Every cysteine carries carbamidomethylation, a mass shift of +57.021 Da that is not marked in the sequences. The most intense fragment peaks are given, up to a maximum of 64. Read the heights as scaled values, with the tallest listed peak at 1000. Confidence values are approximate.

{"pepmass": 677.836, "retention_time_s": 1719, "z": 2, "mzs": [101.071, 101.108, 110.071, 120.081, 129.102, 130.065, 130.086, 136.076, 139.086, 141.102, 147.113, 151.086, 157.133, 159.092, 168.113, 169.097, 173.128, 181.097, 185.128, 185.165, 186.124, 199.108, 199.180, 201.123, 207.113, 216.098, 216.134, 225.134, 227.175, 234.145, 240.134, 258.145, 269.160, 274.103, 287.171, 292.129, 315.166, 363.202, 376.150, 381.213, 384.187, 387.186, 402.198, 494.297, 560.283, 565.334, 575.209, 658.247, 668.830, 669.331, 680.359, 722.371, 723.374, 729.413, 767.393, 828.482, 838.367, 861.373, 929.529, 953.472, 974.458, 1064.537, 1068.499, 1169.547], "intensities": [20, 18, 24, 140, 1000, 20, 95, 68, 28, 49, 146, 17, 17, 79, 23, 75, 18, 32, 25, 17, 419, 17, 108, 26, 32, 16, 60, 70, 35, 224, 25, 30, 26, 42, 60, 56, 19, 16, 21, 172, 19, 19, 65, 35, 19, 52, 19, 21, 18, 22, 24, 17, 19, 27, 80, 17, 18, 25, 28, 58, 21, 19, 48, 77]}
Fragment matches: 147.113 = y1 +K, 234.145 = y2 +S, 381.213 = y3 +F, 494.297 = y4 +I, 565.334 = y5 +A, 680.359 = y6 +D, 767.393 = y7 +S, 953.472 = y8 +W, 1068.499 = y9 +D, 1169.547 = y10 +T, 186.124 = b2 +GK, 287.171 = b3 +T, 402.198 = b4 +D, 861.373 = b8, 974.458 = b9 +I, 129.102 = y1-H2O, 130.086 = y1-NH3, 216.134 = y2-H2O, 363.202 = y3-H2O, 168.113 = b2-H2O, 169.097 = b2-NH3, 269.160 = b3-H2O, 384.187 = b4-H2O, 668.830 = p-H2O²⁺, 157.133 = int. AI-CO, 185.128 = int. AI, 274.103 = int. SDA, 387.186 = int. SDAI, 101.108 = imm. K, 120.081 = imm. F, 159.092 = imm. W, 669.331 = p-H2O²⁺+i
Assignment: GKTDWSDAIFSK
Match probability: 0.99
Elemental formula: C61H91N15O20 | Cleavages seen: 10 of 11 | Neutral mass: 1353.657 Da | Residues the ladder does not order: G1-K2

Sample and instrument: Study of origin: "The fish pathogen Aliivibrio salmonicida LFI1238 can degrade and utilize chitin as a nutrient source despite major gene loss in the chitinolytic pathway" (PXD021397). Species of origin: Aliivibrio salmonicida LFI1238. Sample details: strain: LFI1238; medium: minimal medium with 1% beta-chitin as sole carbon source; time: mid-exponential phase. Enzymatic digestion was performed using trypsin. The peptide ions were fragmented by HCD; the mass spectrometer was Q Exactive.